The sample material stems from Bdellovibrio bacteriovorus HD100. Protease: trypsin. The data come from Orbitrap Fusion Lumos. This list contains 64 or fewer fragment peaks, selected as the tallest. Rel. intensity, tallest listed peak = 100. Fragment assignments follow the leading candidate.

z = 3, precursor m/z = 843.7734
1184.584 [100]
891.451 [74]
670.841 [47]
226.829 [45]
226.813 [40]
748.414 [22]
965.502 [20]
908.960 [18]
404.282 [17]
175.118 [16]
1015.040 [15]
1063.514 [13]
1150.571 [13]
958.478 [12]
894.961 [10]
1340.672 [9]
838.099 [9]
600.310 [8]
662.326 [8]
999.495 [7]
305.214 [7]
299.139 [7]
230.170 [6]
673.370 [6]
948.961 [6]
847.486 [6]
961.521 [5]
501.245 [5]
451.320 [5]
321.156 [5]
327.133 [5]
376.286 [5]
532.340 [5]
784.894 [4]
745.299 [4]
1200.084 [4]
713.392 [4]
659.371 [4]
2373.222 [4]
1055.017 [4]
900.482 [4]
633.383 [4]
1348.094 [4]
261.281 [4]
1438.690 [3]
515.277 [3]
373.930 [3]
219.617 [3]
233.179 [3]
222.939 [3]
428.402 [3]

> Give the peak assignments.
y1 at 175.118, int YY-CO at 299.139, tag ion at 305.214, y2-NH3 at 321.156, int YY at 327.133, a1 at 376.286, b1 at 404.282, y3 at 501.245, b2 at 532.340, y4 at 600.310, b3 at 633.383, y10-NH3^2+ at 662.326, y10^2+ at 670.841, b9^2+ at 673.370, y5 at 713.392, b4 at 748.414, y12^2+ at 784.894, precursor-NH3^3+ at 838.099, b5 at 847.486, y14^2+ at 891.451, b13^2+ at 908.960, y15^2+ at 948.961, y7 at 958.478, b6 at 961.521, b14^2+ at 965.502, y16^2+ at 999.495, b15^2+ at 1015.040, y17-NH3^2+ at 1055.017, y17^2+ at 1063.514, y9 at 1184.584, y10 at 1340.672, y11-NH3 at 1438.690

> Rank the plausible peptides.
(tmtpro)-VQTDVNLDRPENMIVYYR (confident, 99%)

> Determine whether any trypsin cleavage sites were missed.
There are none.